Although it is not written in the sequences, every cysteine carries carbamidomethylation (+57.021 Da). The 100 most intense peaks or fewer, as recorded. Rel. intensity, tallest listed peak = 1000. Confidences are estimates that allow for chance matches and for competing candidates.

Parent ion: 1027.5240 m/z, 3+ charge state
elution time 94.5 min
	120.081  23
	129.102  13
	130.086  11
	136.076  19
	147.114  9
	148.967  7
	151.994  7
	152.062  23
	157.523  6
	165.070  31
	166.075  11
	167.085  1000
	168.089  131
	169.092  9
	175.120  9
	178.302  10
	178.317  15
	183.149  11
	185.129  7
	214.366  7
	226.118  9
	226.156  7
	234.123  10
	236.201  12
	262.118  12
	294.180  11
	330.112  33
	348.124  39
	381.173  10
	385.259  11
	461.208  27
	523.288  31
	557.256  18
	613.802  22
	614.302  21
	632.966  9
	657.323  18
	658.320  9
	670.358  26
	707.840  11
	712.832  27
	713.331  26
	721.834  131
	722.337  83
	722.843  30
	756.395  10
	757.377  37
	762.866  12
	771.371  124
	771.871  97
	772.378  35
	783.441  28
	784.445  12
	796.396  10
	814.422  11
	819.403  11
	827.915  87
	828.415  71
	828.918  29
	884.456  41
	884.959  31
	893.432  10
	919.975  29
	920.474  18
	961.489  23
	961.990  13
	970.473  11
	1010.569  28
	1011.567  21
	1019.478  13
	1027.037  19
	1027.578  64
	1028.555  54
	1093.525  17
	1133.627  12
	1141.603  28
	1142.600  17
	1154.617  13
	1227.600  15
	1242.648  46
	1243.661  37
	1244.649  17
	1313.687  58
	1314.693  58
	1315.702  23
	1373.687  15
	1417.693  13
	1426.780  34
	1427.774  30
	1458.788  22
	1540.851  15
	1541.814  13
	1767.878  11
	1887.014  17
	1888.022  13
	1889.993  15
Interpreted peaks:
* 147.114 = y1
* 294.180 = y2
* 523.288 = y4
* 670.358 = y5
* 783.441 = y6
* 1010.569 = y8
* 1141.603 = y9
* 1242.648 = y10
* 1313.687 = y11
* 1426.780 = y12
* 262.118 = b2
* 557.256 = b9^2
* 613.802 = b10^2
* 657.323 = b11^2
* 721.834 = b12^2
* 771.371 = b13^2
* 827.915 = b14^2
* 1767.878 = b15
* 884.456 = b15^2
* 919.975 = b16^2
* 129.102 = y1-H2O
* 130.086 = y1-NH3
* 712.832 = b12-H2O^2
* 762.866 = b13-NH3^2
* 819.403 = b14-NH3^2
* 961.489 = b17-H2O^2
* 234.123 = a2
* 120.081 = F immonium
* 614.302 = b10^2 M+1
* 713.331 = b12-H2O^2 M+1
* 722.337 = b12^2 M+1
* 722.843 = b12^2 M+2
* 771.871 = b13^2 M+1
* 772.378 = b13^2 M+2
* 784.445 = y6 M+1
* 828.415 = b14^2 M+1
* 828.918 = b14^2 M+2
* 884.959 = b15^2 M+1
* 920.474 = b16^2 M+1
* 961.990 = b17-H2O^2 M+1
* 1011.567 = y8 M+1
* 1142.600 = y9 M+1
* 1243.661 = y10 M+1
* 1314.693 = y11 M+1
* 1315.702 = y11 M+2
* 1427.774 = y12 M+1
Rank 1: NFSDEIRHNLSEVLLATMNILFTQFK 90%
Modifications: none
Elemental formula: C139H218N36O41S
Precursor mass error: -9.7 ppm
Share of listed intensity explained: 45%
Bonds covered: 16 of 25
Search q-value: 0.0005
Source protein: Nuclear pore complex protein Nup93 (NUP93, Q8N1F7)
Measured neutral mass: 3079.550 Da
Order not fixed by the main ion series: N1-F2, S3-N9, N19-I20, T23-Q24

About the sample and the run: Species of origin: Homo sapiens. Protease used: trypsin. The instrument was Orbitrap Fusion Lumos, and the fragmentation method was HCD.